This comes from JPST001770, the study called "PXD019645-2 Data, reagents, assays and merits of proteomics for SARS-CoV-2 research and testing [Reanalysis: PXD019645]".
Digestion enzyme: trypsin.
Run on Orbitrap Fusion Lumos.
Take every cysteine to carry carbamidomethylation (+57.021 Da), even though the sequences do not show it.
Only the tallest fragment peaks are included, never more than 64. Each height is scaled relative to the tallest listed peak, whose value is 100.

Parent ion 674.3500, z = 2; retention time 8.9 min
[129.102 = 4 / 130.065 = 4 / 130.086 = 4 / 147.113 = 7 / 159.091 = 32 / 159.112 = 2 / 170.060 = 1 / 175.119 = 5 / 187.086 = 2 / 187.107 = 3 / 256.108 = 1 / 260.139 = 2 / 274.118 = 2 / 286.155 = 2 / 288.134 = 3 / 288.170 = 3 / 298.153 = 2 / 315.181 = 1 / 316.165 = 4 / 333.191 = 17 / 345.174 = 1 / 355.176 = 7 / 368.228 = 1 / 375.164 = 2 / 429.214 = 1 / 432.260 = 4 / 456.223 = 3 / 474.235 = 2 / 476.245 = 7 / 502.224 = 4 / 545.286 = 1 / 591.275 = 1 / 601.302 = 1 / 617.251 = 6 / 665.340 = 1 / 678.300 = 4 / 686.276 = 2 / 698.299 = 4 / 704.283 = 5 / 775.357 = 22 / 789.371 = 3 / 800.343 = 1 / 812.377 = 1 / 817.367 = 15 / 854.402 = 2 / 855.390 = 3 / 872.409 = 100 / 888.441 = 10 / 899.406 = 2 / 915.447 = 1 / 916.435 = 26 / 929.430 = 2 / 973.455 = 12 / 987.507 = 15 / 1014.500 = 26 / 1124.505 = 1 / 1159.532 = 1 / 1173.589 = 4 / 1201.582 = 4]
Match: RTEDDSLVVWK, secure
Formula: C59H94N16O20
Theoretical neutral mass: 1346.6830 Da
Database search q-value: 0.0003
Peak assignments:
129.102: y_1-H2O
130.086: y_1-NH3
147.113: y_1
159.091: imm(W)
315.181: y_2-H2O
316.165: y_2-NH3
333.191: y_2
432.260: y_3
502.224: b_4
617.251: b_5
665.340: precursor-H2O++
686.276: b_6-H2O
704.283: b_6
789.371: a_7
800.343: b_7-NH3
817.367: b_7
888.441: a_8
899.406: b_8-NH3
916.435: b_8
1173.589: a_10
1201.582: b_10